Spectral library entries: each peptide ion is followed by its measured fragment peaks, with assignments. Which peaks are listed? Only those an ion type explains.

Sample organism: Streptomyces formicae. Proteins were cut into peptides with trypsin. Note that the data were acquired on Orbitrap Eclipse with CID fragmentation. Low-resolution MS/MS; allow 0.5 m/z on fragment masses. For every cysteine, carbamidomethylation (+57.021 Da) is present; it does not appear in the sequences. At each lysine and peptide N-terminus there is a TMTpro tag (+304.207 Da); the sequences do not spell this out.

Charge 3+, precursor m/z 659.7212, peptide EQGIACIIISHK
#1 294.75=170 [y2^2+]
#2 338.19=154 [y3^2+]
#3 394.79=122 [y4^2+]
#4 451.39=999 [y1]
#5 452.36=187 [y1 M+1]
#6 482.26=189 [b6^2+]
#7 538.78=209 [b7^2+]
#8 588.36=552 [y2]
#9 589.42=154 [y2 M+1]
#10 595.36=245 [b8^2+]
#11 675.42=634 [y3]
#12 676.40=248 [y3 M+1]
#13 732.50=148 [b4]
#14 755.00=115 [b11-H2O^2+]
#15 764.41=146 [b11^2+]
#16 788.59=327 [y4]
#17 789.54=177 [y4 M+1]
#18 803.51=169 [b5]
#19 901.63=166 [y5]
#20 963.51=197 [b6]
#21 964.54=116 [b6 M+1]
#22 1076.61=221 [b7]
#23 1189.68=134 [b8]
Reliability: 0.99